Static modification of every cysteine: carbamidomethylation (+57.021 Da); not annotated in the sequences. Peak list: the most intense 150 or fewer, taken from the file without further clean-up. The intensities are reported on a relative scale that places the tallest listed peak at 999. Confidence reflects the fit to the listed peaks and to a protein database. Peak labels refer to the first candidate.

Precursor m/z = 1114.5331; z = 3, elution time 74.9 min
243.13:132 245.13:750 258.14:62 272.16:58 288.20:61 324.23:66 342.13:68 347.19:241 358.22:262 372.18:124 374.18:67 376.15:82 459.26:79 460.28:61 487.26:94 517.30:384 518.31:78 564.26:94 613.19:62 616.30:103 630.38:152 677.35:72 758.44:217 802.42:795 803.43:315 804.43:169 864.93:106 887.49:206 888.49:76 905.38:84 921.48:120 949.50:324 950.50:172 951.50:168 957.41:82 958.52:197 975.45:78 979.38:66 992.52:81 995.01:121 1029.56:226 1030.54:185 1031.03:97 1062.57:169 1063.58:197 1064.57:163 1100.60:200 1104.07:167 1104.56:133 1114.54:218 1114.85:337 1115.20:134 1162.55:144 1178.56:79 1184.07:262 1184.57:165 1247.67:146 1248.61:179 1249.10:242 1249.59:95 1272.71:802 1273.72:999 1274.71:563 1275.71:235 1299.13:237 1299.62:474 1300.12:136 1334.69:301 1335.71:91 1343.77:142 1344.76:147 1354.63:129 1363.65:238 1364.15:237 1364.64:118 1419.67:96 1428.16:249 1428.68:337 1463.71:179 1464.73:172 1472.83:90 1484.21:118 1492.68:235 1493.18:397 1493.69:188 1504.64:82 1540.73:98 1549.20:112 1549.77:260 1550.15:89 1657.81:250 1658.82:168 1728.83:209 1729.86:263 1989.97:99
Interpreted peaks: b2 245.13, y25 2+ iso1 1299.62, y28 2+ iso1 1493.18, y5 517.30, y14 1334.69, b3 358.22, y23 2+ 1184.07, y17 1657.81, y27 2+ 1428.16, y3 347.19, y26 2+ 1363.65, y25 2+ 1299.13, y26 2+ iso1 1364.15, y28 2+ 1492.68, y11 1029.56, y8 758.44, y18 1728.83, y9 887.49, y12 1100.60, y10 958.52, y28 2+ iso2 1493.69, y21 2+ 1030.54, y24 2+ 1248.61, y15 1463.71, y17 iso1 1658.82, y22 2+ 1104.07, y23 2+ iso1 1184.57, y6 630.38, y13 1247.67, y25 2+ iso2 1300.12, y22 2+ iso1 1104.56, internal-LE 243.13, y26-H2O 2+ 1354.63, internal-LEE 372.18, y20 2+ 995.01, y19 2+ 921.48, y26 2+ iso2 1364.64, y29 2+ 1549.20, y18 2+ 864.93, b5 616.30, y29-NH3 2+ 1540.73, y27-NH3 2+ 1419.67, b4 487.26, b8-H2O 957.41, a4 459.26, b8 975.45, y9 iso1 888.49, y2-H2O 258.14, y4 460.28
Best hit: MLLEEETECFAFLAGHESFAAAEGAIGIAEK
How sure: 0.99
Chemical formula: C148H225N35O49S2; Precursor mass error: +4.3 ppm; Matched intensity: 50%; Bonds covered: 25 of 30; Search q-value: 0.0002; Organism: Anaerostipes caccae; Residues whose order the peaks leave open: M1-L2, G15-H16, G24-A25, A29-K31

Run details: The study's record names Anaerostipes caccae and Pseudoramibacter alactolyticus. Experimental condition: material: cells; time: mid-exponential phase. The enzyme used for digestion was trypsin. How were the spectra acquired? On Q Exactive, using HCD.